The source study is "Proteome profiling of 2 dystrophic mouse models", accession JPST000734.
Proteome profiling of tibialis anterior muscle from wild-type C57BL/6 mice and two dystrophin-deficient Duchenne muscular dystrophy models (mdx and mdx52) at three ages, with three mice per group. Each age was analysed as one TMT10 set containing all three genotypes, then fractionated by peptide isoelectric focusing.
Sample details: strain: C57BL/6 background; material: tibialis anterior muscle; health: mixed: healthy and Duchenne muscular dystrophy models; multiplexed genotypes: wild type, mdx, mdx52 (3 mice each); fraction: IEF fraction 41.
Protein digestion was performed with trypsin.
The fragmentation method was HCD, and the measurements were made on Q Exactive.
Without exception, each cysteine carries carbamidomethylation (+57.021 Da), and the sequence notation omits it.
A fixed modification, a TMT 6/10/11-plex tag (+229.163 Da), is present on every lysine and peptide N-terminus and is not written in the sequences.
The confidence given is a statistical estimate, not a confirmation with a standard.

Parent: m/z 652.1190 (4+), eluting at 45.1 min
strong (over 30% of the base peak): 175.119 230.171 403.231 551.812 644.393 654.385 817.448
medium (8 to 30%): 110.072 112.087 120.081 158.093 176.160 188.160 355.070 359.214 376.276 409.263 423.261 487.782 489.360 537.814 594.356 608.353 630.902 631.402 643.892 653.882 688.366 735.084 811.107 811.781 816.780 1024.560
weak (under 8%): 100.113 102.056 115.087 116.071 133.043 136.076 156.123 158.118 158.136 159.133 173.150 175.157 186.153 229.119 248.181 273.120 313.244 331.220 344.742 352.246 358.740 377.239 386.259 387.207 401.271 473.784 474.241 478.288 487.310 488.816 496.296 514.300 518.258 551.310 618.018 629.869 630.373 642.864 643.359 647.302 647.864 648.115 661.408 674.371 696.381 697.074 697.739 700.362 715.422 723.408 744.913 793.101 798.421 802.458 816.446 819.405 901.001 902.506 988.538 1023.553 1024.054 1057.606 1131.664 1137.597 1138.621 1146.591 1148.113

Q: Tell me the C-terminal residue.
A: R = arginine.

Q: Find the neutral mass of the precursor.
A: The value is 2604.447 Da, the product of (m/z − 1.00728) and 4.

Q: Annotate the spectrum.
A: Imm-E (102.056), Imm-R-NH3 (112.087), Imm-C(cam) (133.043), y1-NH3 (158.093), y1 (175.119), whole tag (230.171), y2-NH3 (273.120), a1 (331.220), b2^2+ (358.740), b1 (359.214), ICL internal (387.207), y3 (403.231), b3^2+ (423.261), b4^2+ (487.782), y4 (518.258), b5^2+ (551.812), b6^2+ (608.353), y5 (647.302), parent-NH3^4+ (647.864), parent-NH3^4+ M+1 (648.115), b7^2+ (688.366), LKED internal (715.422), b12^3+ (735.084), b8^2+ (744.913)

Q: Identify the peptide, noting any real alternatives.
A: EKEEQICLLKEDLDR (prob. 99%)

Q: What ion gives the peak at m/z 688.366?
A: Peak at m/z 688.366, assigned b7^2+: the first 7 residues (EKEEQIC), charge 2+.

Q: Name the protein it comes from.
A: Golgin subfamily A member 4 (Golga4, Q91VW5), residues 1491 to 1505.